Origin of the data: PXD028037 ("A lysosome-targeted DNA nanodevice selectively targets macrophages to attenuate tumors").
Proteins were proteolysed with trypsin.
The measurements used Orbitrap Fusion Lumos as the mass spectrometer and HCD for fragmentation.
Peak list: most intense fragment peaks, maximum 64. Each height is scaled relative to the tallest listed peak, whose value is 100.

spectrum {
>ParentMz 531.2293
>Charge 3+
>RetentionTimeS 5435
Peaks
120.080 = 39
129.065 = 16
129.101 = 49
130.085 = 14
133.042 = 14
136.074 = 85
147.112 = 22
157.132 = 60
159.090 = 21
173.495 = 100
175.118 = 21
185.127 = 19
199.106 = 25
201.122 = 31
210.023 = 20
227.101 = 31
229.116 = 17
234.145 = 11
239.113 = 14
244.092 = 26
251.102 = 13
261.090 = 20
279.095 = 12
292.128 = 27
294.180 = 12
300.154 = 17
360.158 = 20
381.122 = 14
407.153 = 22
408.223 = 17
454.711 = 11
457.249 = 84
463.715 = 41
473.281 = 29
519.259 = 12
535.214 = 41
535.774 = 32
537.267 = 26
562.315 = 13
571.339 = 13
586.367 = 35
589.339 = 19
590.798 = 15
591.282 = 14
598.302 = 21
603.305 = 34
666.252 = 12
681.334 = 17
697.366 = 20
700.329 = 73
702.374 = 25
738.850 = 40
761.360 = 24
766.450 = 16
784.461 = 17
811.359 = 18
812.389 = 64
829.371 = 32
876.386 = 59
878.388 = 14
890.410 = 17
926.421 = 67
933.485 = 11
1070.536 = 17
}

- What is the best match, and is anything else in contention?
  AGYQDMPEYENFK
ID confidence: 0.99

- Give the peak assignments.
  120.080 Imm-F | 129.065 b2 | 129.101 y1-H2O | 130.085 y1-NH3 | 136.074 Imm-Y | 147.112 y1 | 292.128 b3 | 294.180 y2 | 407.153 internal-YQD | 408.223 y3 | 454.711 y7-H2O++ | 463.715 y7++ | 519.259 y4-H2O | 535.214 b5 | 537.267 y4 | 666.252 b6 | 700.329 y5 | 811.359 y6-H2O | 829.371 y6 | 926.421 y7

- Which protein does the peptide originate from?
  Protein transport protein Sec23B (Sec23b, Q9D662), residues 672 to 684.

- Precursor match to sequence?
  Error 0.0 ppm vs. calculated m/z 531.2293.